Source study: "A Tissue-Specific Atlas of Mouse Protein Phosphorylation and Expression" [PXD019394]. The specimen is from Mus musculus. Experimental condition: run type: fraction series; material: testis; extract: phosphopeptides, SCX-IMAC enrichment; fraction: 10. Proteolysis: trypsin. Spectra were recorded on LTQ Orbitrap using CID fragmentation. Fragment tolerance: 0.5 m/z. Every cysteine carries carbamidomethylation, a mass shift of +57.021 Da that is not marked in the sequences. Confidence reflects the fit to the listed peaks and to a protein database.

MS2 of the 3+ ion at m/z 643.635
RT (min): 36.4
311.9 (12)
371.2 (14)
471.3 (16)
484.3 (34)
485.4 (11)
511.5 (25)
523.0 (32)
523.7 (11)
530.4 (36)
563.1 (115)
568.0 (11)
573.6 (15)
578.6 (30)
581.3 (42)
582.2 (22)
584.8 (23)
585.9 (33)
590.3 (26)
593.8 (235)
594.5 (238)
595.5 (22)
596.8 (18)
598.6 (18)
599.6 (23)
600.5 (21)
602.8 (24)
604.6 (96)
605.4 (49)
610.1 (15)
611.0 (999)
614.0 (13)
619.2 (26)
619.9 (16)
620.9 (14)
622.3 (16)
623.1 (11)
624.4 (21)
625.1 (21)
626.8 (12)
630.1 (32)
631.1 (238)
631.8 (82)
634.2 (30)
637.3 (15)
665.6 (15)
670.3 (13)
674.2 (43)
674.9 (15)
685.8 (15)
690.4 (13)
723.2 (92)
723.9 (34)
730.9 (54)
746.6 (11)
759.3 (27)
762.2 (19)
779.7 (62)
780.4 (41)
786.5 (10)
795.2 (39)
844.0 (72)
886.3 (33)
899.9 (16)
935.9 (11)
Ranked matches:
1) IEKIGEGT(ph)Y(ph)GVVYKGR, 0.95
Formula: C80H131N21O30P2
Backbone bonds with an ion: 5 of 15
From protein: Cyclin-dependent kinase 1 (Cdk1, P11440)
Protein's organism: Mus musculus
Precursor neutral mass: 1927.883 Da
Peak annotations:
y8 2+: 511.5
y12 2+: 723.2
y13 2+: 779.7
y14 2+: 844.0
y14 3+: 563.1
b4: 484.3
b10 2+: 604.6
y10-H3PO4 2+: 581.3
y13-H3PO4 2+: 730.9
precursor-H3PO4 3+: 611.0
b4 iso1: 485.4